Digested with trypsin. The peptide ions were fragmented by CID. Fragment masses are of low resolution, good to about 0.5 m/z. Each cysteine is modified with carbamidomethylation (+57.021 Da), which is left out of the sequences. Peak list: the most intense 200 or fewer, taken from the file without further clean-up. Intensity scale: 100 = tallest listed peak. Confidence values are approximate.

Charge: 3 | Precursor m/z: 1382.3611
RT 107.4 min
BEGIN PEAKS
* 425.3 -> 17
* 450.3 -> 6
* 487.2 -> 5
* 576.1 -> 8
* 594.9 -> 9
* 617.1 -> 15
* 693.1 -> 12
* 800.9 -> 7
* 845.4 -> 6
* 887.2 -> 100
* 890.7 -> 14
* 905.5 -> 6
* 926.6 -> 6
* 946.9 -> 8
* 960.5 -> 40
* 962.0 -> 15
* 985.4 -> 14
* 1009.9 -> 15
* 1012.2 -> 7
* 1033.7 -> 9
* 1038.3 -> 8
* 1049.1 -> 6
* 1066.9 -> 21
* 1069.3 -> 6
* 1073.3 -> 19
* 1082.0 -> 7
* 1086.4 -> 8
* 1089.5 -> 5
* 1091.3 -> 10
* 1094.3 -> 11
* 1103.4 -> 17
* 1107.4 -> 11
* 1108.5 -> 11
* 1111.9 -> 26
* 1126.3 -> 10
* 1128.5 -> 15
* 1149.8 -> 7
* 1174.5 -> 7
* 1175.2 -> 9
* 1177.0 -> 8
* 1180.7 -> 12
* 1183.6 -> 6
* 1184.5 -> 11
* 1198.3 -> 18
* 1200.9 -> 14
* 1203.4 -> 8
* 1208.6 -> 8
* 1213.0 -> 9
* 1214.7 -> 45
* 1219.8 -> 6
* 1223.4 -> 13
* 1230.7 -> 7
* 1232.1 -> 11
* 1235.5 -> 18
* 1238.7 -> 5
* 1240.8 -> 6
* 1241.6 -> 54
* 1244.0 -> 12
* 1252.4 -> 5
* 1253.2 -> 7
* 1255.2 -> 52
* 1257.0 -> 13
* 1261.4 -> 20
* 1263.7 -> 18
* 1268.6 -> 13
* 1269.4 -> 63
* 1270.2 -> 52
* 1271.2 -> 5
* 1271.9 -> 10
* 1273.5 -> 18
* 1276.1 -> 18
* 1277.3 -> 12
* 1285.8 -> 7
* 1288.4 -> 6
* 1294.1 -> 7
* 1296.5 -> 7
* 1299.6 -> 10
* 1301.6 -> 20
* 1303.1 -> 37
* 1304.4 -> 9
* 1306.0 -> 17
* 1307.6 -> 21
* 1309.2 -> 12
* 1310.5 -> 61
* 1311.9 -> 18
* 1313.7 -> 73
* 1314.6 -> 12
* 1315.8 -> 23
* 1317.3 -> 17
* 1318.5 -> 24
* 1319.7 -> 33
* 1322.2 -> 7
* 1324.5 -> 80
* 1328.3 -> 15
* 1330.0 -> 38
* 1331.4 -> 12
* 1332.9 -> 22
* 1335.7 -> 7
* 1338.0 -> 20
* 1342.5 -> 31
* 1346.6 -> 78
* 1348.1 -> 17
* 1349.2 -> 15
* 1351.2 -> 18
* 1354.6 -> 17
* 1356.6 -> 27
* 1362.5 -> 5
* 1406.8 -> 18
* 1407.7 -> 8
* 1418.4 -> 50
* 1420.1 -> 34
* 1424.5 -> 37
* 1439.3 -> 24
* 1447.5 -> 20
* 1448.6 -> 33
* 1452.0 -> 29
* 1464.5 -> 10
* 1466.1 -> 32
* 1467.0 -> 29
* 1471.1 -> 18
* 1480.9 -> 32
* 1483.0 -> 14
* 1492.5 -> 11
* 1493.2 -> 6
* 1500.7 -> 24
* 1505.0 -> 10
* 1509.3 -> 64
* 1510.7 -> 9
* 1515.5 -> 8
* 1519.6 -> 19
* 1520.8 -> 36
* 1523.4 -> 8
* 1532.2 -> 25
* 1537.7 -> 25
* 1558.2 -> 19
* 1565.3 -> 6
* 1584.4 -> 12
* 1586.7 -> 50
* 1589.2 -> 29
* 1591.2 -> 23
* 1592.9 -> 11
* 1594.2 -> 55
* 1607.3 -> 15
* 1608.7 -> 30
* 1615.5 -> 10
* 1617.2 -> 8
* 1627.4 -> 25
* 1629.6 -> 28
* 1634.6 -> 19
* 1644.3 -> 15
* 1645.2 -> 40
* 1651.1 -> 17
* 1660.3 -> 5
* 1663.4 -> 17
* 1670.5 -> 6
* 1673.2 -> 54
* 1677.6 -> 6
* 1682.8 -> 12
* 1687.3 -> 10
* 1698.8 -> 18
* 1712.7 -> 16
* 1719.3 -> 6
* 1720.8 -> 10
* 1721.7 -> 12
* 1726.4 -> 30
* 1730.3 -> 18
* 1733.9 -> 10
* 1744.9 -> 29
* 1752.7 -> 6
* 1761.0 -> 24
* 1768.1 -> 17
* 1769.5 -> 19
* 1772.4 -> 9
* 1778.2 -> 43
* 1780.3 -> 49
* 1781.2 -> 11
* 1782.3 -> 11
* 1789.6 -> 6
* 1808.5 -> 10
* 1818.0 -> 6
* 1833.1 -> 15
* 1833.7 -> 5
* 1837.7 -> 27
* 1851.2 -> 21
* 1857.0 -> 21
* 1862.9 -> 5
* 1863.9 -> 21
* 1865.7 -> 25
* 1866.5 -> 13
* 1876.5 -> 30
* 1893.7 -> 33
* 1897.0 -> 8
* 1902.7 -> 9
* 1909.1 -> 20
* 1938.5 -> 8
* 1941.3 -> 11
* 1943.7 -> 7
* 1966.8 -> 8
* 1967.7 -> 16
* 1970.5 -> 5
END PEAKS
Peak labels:
m/z 905.5: y8
m/z 887.2: y15^2
m/z 960.5: y16^2 +F
m/z 1213.0: y21^2
m/z 1241.6: y22^2 +G
m/z 1452.0: y26^2
m/z 1509.3: y27^2 +D
m/z 1608.7: y29^2 +VV
m/z 1673.2: y30^2 +E
m/z 1730.3: y31^2 +D
m/z 1837.7: y33^2 +IT
m/z 1893.7: y34^2 +L
m/z 1967.7: y35^2 +F
m/z 1128.5: b10
m/z 1406.8: b12 +DY
m/z 1362.5: b25^2
m/z 1492.5: b27^2 +PY
m/z 1943.7: b35^2
m/z 1313.7: y24^2 or b24^2
m/z 1519.6: y13 or b13
m/z 1720.8: b16 or b31^2
m/z 1407.7: b12 M+1
First choice: NPFLITDEVVDYISGGGFSN[Deamidated]VFPRPPYQEEAVAQFLK
Est. probability: 60%
Runners-up: NPFLITDEVVDYISGGGFSNVFPRPPYQEEAVAQ[Deamidated]FLK 5%; NPFLITDEVVDYISGGGFSNVFPRPPYQ[Deamidated]EEAVAQFLK 5%
The site of the modification is ambiguous.
Observed mass: 4144.061 Da